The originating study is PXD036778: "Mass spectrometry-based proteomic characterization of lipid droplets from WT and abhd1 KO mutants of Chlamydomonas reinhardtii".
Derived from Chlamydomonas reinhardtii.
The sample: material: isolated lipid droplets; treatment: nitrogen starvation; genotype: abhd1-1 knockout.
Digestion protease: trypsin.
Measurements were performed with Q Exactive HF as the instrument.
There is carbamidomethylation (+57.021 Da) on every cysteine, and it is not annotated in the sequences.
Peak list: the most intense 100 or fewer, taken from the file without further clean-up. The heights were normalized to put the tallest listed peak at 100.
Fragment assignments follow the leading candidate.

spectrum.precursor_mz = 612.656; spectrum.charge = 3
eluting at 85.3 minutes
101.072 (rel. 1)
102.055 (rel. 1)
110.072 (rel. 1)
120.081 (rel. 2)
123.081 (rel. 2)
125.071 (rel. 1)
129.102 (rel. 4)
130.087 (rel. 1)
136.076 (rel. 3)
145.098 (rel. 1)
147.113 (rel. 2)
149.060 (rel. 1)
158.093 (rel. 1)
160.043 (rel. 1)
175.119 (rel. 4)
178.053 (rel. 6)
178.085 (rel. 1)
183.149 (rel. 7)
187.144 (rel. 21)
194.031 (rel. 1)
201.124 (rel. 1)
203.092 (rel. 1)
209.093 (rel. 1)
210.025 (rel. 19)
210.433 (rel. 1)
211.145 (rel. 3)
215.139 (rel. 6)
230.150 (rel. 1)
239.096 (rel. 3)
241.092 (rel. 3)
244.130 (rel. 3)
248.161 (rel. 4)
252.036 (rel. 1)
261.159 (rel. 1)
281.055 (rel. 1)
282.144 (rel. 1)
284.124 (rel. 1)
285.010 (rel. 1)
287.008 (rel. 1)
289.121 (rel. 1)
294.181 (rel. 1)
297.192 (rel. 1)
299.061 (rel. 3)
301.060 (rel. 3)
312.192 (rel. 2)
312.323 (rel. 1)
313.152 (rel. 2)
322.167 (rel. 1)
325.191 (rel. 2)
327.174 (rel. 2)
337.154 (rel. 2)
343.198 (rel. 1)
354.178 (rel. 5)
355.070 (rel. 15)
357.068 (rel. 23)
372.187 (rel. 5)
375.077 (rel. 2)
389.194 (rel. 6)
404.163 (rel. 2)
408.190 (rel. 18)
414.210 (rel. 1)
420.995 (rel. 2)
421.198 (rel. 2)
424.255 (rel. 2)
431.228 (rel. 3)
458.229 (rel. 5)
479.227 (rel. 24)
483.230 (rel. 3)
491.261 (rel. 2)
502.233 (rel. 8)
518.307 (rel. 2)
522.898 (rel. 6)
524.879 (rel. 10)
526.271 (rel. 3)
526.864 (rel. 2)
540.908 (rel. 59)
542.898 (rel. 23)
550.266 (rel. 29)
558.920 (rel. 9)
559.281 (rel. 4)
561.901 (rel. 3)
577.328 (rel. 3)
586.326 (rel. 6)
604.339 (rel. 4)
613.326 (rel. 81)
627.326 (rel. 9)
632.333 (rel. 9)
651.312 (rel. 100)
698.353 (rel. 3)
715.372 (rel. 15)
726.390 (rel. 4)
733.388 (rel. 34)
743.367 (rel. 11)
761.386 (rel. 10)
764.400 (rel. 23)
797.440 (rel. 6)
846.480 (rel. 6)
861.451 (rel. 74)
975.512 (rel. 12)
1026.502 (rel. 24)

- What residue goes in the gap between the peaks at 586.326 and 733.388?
  Observed difference: 147.062. Matching residue: phenylalanine (F). Residue mass: 147.068.

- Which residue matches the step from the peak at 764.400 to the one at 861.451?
  Taking the difference yields 97.051, in agreement with proline (P), residue mass 97.053.

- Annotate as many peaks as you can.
  * 101.072 = immonium Q
* 102.055 = immonium E
* 120.081 = immonium F
* 129.102 = y1-H2O
* 130.087 = y1-NH3
* 147.113 = y1
* 183.149 = internal PI-CO
* 187.144 = a2
* 211.145 = internal PI
* 215.139 = b2
* 230.150 = y2-H2O
* 244.130 = internal DK
* 248.161 = y2
* 261.159 = internal FI
* 294.181 = internal PIT-H2O
* 312.192 = internal PIT
* 325.191 = b3-H2O
* 343.198 = b3
* 372.187 = internal QDK
* 404.163 = internal TAAC
* 408.190 = y3
* 431.228 = y8++
* 458.229 = b4
* 479.227 = y4
* 550.266 = y5
* 586.326 = b5
* 651.312 = y6
* 715.372 = b6-H2O
* 733.388 = b6
* 764.400 = y7
* 846.480 = b7
* 861.451 = y8
* 975.512 = b8

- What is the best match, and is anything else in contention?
  TLQDKFIEPITAACTK
Confidence in the match: 99%